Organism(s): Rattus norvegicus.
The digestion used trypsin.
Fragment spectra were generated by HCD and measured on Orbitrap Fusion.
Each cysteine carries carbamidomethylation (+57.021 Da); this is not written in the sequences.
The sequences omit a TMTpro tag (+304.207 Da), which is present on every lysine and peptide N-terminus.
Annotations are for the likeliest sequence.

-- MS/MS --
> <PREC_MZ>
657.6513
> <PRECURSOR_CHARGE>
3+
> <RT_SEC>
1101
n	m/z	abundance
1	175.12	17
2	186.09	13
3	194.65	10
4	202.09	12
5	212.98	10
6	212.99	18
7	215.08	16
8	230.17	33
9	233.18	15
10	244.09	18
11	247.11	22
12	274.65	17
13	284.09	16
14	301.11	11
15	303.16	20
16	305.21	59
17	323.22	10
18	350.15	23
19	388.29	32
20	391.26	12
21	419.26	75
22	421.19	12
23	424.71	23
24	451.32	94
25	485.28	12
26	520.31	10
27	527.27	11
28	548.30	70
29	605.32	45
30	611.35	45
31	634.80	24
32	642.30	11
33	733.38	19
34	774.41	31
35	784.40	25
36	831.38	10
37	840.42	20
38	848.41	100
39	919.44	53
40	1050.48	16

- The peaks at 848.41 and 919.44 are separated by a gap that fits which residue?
  Gap: 71.03 | Match: alanine (A) | Residue mass: 71.04

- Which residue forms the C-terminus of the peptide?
  Lysine, written K.

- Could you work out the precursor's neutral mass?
  It is 1969.932 Da, since (m/z − 1.00728) × 3 gives that value.

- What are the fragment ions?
  186.09 → int GQ
244.09 → int QD
301.11 → int GQD
305.21 → tag ion
391.26 → a(1)
419.26 → b(1)
451.32 → y(1)
520.31 → a(2)
548.30 → b(2)
605.32 → b(3)
611.35 → y(2)
733.38 → b(4)
774.41 → y(3)
831.38 → b(5)-NH3
848.41 → b(5)
919.44 → b(6)
1050.48 → b(7)

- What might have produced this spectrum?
  1. NEGQDAMM(ox)YCK (0.85)

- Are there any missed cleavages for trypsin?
  No missed cleavages.

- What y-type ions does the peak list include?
  y1, y2 and y3.

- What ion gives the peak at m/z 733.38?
  What appears at m/z 733.38 is b(4), namely the first 4 residues (NEGQ), charge 1+.

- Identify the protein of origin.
  Neuroplastin (Nptn, P97546), residues 249 to 259.